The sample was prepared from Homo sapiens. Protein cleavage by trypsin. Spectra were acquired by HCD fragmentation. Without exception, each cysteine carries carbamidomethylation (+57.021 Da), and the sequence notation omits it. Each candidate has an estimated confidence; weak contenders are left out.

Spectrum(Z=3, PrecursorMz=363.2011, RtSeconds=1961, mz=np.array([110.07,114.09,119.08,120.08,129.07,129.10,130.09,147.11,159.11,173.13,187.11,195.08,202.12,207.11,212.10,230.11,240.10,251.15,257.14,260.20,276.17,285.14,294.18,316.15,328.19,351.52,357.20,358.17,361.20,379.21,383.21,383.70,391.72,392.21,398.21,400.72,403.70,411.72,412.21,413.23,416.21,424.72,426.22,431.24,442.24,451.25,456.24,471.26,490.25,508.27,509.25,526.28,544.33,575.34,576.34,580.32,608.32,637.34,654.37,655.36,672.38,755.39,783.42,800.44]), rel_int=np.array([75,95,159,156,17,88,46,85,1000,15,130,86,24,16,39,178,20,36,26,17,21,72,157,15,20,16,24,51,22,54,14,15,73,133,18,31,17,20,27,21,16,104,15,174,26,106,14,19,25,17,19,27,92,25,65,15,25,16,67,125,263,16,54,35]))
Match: SVTQQIHFK
Match probability: 0.99
Modified residues: none
Monoisotopic mass: 1086.5822 Da
Bond coverage: 7 of 8
Protein: Zinc finger and SCAN domain-containing protein 22 (ZSCAN22, P10073)
Residues: 197-205
Interpreted peaks: 110.07 Imm-H, 120.08 Imm-F, 129.10 y1-H2O, 130.09 y1-NH3, 147.11 y1, 159.11 a2, 187.11 b2, 202.12 int TQ-CO, 212.10 int TQ-H2O, 230.11 int TQ, 251.15 int IH, 257.14 int HF-CO, 276.17 y2-H2O, 285.14 int HF, 294.18 y2, 328.19 y5-NH3(2+), 357.20 precursor-H2O(3+), 358.17 int TQQ, 379.21 int QIH, 392.21 y6-NH3(2+), 400.72 y6(2+), 413.23 y3-H2O, 416.21 b4, 431.24 y3, 442.24 y7-H2O(2+), 451.25 y7(2+), 471.26 int TQQI, 526.28 int QIHF, 544.33 y4, 655.36 y5-NH3, 672.38 y5, 783.42 y6-NH3, 800.44 y6